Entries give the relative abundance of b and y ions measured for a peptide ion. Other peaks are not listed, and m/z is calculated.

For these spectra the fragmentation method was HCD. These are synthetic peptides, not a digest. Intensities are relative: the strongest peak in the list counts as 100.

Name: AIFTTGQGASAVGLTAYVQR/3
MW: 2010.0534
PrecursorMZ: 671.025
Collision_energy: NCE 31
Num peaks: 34
175.119 53 y(1)+
185.128 63 b(2)+
303.178 24 y(2)+
318.677 1 y(5)++
332.197 26 b(3)+
369.201 17 y(6)++
402.246 21 y(3)+
433.245 7 b(4)+
534.292 7 b(5)+
565.309 66 y(4)+
591.314 8 b(6)+
636.346 64 y(5)+
646.852 1 y(13)++
719.372 17 b(7)+
737.394 96 y(6)+
739.392 9 y(15)++
776.394 7 b(8)+
840.439 7 y(17)++
847.431 4 b(9)+
850.478 19 y(7)+
907.500 100 y(8)+
913.973 1 y(18)++
934.463 6 b(10)+
1005.500 5 b(11)+
1006.568 23 y(9)+
1077.605 6 y(10)+
1104.568 2 b(12)+
1161.590 5 b(13)+
1164.637 12 y(11)+
1235.674 2 y(12)+
1274.674 1 b(14)+
1292.696 5 y(13)+
1420.754 1 y(14)+
1477.776 1 y(15)+

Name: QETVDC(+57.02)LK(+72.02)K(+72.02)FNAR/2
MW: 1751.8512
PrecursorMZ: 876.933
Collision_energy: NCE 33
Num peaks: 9
175.119 100 y(1)+
258.108 22 b(2)+
359.156 12 b(3)+
360.199 26 y(3)+
507.267 30 y(4)+
623.803 16 b(9)++
707.383 44 y(5)+
907.500 48 y(6)+
1020.584 21 y(7)+

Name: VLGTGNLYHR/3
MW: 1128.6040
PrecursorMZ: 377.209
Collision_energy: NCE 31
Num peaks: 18
156.593 2 y(2)++
175.119 67 y(1)+
213.160 23 b(2)+
294.666 5 y(4)++
312.178 40 y(2)+
351.688 8 y(5)++
380.198 41 y(6)++
428.250 4 b(5)+
430.722 39 y(7)++
459.233 100 y(8)++
475.241 73 y(3)+
515.775 27 y(9)++
588.325 23 y(4)+
655.377 3 b(7)+
702.368 16 y(5)+
759.390 46 y(6)+
860.437 10 y(7)+
917.459 16 y(8)+

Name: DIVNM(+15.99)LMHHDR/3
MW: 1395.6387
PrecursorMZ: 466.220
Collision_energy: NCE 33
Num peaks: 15
175.119 100 y(1)+
229.118 37 b(2)+
282.635 8 y(4)++
290.146 35 y(2)+
348.156 7 y(5)++
404.698 9 y(6)++
427.205 55 y(3)+
478.215 12 y(7)++
535.237 31 y(8)++
564.264 75 y(4)+
584.771 17 y(9)++
695.304 60 y(5)+
702.349 3 b(6)+
808.388 39 y(6)+
955.424 5 y(7)+

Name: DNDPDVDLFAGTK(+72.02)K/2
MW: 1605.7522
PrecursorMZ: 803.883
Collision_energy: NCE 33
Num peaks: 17
147.113 45 y(1)+
230.077 100 b(2)+
345.104 4 b(3)+
347.229 3 y(2)+
448.277 3 y(3)+
505.298 3 y(4)+
576.335 7 y(5)+
631.835 3 y(11)++
689.348 4 y(12)++
723.404 5 y(6)+
836.488 3 y(7)+
951.515 7 y(8)+
1050.583 4 y(9)+
1165.610 2 y(10)+
1262.663 5 y(11)+
1377.690 3 y(12)+
1460.654 3 b(13)+

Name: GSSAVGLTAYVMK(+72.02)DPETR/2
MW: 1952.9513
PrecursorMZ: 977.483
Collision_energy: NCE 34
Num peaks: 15
145.061 3 b(2)+
175.119 26 y(1)+
276.167 16 y(2)+
303.130 13 b(4)+
402.198 3 b(5)+
502.262 100 y(4)+
617.289 7 y(5)+
817.405 9 y(6)+
948.445 20 y(7)+
1047.514 15 y(8)+
1210.577 26 y(9)+
1281.614 21 y(10)+
1382.662 27 y(11)+
1495.746 6 y(12)+
1552.768 27 y(13)+

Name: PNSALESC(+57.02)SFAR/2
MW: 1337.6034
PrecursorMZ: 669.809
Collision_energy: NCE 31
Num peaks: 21
175.119 17 y(1)+
212.103 97 b(2)+
246.156 11 y(2)+
299.135 49 b(3)+
370.172 28 b(4)+
393.224 7 y(3)+
480.257 13 y(4)+
483.256 8 b(5)+
485.227 2 y(8)++
612.299 5 b(6)+
621.283 1 y(11)++
640.287 20 y(5)+
699.331 2 b(7)+
727.319 66 y(6)+
856.362 100 y(7)+
946.393 1 b(9)+
969.446 83 y(8)+
1040.483 42 y(9)+
1127.515 82 y(10)+
1164.499 1 b(11)+
1241.558 47 y(11)+

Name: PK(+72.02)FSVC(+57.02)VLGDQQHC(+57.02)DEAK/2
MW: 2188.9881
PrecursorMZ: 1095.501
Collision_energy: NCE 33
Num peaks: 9
147.113 5 y(1)+
218.150 5 y(2)+
298.176 100 b(2)+
445.245 39 b(3)+
462.219 7 y(4)+
532.277 21 b(4)+
631.345 7 b(5)+
1060.550 4 b(9)+
1187.475 11 y(10)+

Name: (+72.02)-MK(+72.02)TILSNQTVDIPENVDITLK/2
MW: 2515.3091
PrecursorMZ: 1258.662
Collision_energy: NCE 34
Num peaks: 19
147.113 11 y(1)+
204.069 3 b(1)+
260.197 8 y(2)+
361.245 23 y(3)+
404.185 64 b(2)+
474.329 16 y(4)+
505.233 51 b(3)+
589.356 29 y(5)+
618.317 17 b(4)+
688.424 6 y(6)+
731.401 13 b(5)+
802.467 12 y(7)+
1028.562 100 y(9)+
1060.534 4 b(8)+
1141.646 14 y(10)+
1256.673 16 y(11)+
1355.742 4 y(12)+
1456.789 9 y(13)+
1785.923 5 y(16)+

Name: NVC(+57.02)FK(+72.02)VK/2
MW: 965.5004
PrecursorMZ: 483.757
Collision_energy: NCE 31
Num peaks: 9
147.113 93 y(1)+
214.119 61 b(2)+
246.181 67 y(2)+
297.186 3 y(4)++
374.149 3 b(3)+
446.297 43 y(3)+
593.366 100 y(4)+
753.396 1 y(5)+
820.402 8 b(6)+

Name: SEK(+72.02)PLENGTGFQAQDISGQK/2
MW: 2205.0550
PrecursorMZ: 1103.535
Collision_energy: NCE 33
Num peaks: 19
147.113 15 y(1)+
217.082 19 b(2)+
275.171 11 y(2)+
332.193 42 y(3)+
417.198 100 b(3)+
419.225 90 y(4)+
532.309 33 y(5)+
647.336 32 y(6)+
775.394 34 y(7)+
846.432 64 y(8)+
895.439 45 y(17)++
974.490 40 y(9)+
1121.559 22 y(10)+
1178.580 68 y(11)+
1279.628 20 y(12)+
1336.649 59 y(13)+
1450.692 46 y(14)+
1579.735 37 y(15)+
1789.871 56 y(17)+

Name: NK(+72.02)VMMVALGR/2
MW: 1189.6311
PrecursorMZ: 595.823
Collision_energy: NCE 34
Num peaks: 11
175.119 57 y(1)+
232.140 13 y(2)+
315.166 80 b(2)+
345.224 5 y(3)+
414.235 23 b(3)+
416.262 14 y(4)+
515.330 16 y(5)+
646.370 25 y(6)+
676.316 4 b(5)+
777.411 100 y(7)+
876.479 100 y(8)+